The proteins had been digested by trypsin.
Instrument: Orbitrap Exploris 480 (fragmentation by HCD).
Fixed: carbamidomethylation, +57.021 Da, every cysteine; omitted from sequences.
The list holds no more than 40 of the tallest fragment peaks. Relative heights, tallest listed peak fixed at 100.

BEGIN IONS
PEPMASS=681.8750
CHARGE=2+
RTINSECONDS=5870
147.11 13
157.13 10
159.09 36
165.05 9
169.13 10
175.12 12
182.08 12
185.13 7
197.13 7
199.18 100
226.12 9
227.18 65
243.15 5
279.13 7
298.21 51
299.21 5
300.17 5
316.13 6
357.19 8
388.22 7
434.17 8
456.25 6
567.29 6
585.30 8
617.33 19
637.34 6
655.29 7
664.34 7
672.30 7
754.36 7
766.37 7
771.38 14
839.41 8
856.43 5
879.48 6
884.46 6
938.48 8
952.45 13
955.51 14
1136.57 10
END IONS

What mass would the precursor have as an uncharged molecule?
The value is 1361.735 Da, the product of (m/z − 1.00728) and 2.

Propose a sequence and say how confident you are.
LIALWENNKVY
Probability correct: 99%
Lower-ranked matches: -

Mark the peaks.
182.08 → y1
637.34 → y5
766.37 → y6
952.45 → y7
1136.57 → y9
227.18 → b2
298.21 → b3
199.18 → a2
157.13 → int. IA-CO
185.13 → int. IA
243.15 → int. NK
300.17 → int. LW
316.13 → int. WE
357.19 → int. NNK
159.09 → imm. W

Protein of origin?
Low molecular mass lipoprotein 3 (LP3, Q00802), residues 148 to 158 (other genes whose proteins hold it: 4).

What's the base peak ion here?
m/z 199.18 = a2; the first 2 residues (LI), charge 1+, minus CO.

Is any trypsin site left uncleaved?
1; cleavage was missed after K9.

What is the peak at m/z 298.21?
That's b3 at m/z 298.21, in other words the first 3 residues (LIA), charge 1+.